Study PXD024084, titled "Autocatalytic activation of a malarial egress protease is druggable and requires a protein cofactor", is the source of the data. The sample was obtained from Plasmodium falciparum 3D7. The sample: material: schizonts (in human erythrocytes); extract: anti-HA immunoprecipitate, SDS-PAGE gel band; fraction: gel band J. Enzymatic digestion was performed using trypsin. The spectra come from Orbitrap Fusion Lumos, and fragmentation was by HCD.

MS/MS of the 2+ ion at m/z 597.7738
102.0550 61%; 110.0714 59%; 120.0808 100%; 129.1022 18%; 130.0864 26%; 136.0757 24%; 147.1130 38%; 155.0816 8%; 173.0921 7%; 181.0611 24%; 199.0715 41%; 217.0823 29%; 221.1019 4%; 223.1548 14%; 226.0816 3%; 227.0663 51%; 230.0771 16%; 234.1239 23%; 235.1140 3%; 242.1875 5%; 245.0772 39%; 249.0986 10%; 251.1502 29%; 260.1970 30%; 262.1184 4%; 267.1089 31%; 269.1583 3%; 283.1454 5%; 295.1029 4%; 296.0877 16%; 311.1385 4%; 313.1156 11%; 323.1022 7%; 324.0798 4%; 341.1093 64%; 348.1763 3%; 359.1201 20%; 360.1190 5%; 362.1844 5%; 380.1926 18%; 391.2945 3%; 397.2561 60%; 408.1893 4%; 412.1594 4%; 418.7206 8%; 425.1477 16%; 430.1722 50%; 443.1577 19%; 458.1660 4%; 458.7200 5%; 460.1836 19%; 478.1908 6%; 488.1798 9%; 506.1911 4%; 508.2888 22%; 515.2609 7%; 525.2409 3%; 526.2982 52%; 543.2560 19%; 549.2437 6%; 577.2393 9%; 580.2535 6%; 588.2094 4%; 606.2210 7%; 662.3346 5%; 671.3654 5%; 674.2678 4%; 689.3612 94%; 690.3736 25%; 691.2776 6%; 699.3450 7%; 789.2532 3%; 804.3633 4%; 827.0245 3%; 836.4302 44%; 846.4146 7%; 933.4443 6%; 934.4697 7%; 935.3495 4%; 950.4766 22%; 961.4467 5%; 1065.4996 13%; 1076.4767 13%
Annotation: 147.11 y1 +K, 260.20 y2 +L, 397.26 y3 +H, 526.30 y4 +E, 689.36 y5 +Y, 836.43 y6 +F, 418.72 y6^2, 950.48 y7 +N, 1065.50 y8 +D, 245.08 b2 +ED, 359.12 b3 +N, 506.19 b4 +F, 935.35 b7 +YEH, 129.10 y1-H2O, 130.09 y1-NH3, 242.19 y2-H2O, 508.29 y4-H2O, 933.44 y7-NH3, 227.07 b2-H2O, 341.11 b3-H2O, 488.18 b4-H2O, 102.06 a1, 217.08 a2, 478.19 a4, 223.15 int(HL-CO), 230.08 int(DN), 234.12 int(NF-CO), 249.10 int(EH-H2O), 251.15 int(HL), 262.12 int(NF), 267.11 int(EH), 283.15 int(FY-CO), 311.14 int(FY), 362.18 int(EHL-H2O), 380.19 int(EHL), 412.16 int(YEH-H2O), 430.17 int(YEH), 543.26 int(YEHL), 577.24 int(FYEH), 110.07 Imm-H, 120.08 Imm-F, 136.08 Imm-Y
Ranked matches:
- EDNFYEHLK (prob. 0.99)
Modifications: none; Chemical formula: C54H75N13O18; Precursor mass error: -1.9 ppm; Intensity explained: 77%; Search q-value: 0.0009; Source protein: Merozoite surface protein MSA180 (PF3D7_1014100, Q8IJQ4); Precursor neutral mass: 1193.533 Da